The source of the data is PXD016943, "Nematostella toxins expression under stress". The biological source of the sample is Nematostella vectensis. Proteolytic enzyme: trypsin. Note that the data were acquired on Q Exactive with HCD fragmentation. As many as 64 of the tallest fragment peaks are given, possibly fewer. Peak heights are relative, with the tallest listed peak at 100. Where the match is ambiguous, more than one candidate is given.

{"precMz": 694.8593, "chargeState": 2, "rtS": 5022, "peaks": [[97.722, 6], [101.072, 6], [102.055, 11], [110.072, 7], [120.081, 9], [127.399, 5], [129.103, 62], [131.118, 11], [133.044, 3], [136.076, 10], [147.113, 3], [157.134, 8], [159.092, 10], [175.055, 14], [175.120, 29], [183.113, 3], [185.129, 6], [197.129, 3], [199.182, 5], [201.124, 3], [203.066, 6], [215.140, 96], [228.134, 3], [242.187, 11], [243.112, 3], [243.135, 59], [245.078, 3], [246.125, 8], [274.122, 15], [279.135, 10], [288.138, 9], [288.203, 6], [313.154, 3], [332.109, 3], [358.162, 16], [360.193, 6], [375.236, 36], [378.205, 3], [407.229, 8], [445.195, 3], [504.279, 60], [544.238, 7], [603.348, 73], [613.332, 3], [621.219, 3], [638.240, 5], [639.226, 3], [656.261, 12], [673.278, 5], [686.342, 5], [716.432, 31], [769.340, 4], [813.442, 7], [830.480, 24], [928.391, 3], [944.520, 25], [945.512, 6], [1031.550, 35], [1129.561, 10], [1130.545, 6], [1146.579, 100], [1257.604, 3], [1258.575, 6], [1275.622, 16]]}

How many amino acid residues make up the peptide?
Length: 12 residues.

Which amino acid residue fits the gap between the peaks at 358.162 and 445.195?
Observed difference: 87.033. Matching residue: serine (S). Residue mass: 87.032.

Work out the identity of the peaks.
y1 at 175.120, y2 at 288.203, y3 at 375.236, y4 at 504.279, y5 at 603.348, y6 at 716.432, y7 at 830.480, y8 at 944.520, y9 at 1031.550, y10 at 1146.579, y11 at 1275.622, b2 at 243.135, b3 at 358.162, b4 at 445.195, b6 at 673.278, y7-17 at 813.442, y7-17(2+) at 407.229, y10-17 at 1129.561, y11-18 at 1257.604, b7-17 at 769.340, a2 at 215.140, prec-17(2+) at 686.342, int(SL-18) at 183.113, int(SL) at 201.124, int(DS) at 203.066, int(NL) at 228.134, int(ED) at 245.078, int(EDS) at 332.109, imm(E) at 102.055

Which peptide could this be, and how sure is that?
LEDSNNLVESLR - 0.99

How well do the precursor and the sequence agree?
Error +7.0 ppm vs. calculated m/z 694.8544.